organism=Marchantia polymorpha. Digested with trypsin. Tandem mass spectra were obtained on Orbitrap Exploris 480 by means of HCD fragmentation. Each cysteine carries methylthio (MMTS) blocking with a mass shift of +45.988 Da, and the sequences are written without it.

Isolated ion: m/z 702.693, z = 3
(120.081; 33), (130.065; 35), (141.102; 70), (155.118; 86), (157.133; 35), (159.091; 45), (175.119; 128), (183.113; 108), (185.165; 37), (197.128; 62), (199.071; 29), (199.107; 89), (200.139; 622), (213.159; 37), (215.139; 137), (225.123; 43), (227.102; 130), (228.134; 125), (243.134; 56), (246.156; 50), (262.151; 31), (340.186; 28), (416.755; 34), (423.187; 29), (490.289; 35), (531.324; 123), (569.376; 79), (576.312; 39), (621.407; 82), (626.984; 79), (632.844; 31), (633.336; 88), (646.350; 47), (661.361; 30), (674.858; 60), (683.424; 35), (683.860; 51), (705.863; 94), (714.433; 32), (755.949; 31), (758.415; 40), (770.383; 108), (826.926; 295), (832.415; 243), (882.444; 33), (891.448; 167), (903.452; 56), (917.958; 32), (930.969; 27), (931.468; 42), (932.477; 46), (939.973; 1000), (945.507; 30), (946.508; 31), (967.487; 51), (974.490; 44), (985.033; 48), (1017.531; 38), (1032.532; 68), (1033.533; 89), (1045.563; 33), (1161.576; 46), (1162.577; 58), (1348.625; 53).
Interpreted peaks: {"175.119": "y(1) +R", "246.156": "y(2) +A", "531.324": "y(5) +TAI", "646.350": "y(6) +D", "832.415": "y(8) +GE", "903.452": "y(9) +A", "974.490": "y(10) +A", "770.383": "y(15)++", "826.926": "y(16)++ +L", "891.448": "y(17)++ +E", "939.973": "y(18)++ +P", "626.984": "y(18)+++", "228.134": "b(2) +NI", "932.477": "b(8)", "882.444": "y(17)-H2O++", "930.969": "y(18)-H2O++", "931.468": "y(18)-NH3++", "200.139": "a(2)", "197.128": "int TI-H2O", "199.107": "int PE-CO", "215.139": "int TI", "225.123": "int EL-H2O", "227.102": "int PE", "243.134": "int EL", "340.186": "int IPE"}
Candidate: NIPELETITVAAGEDTAIAR with a sodium ion in place of a proton (+21.982 Da); the site is not settled, 0.90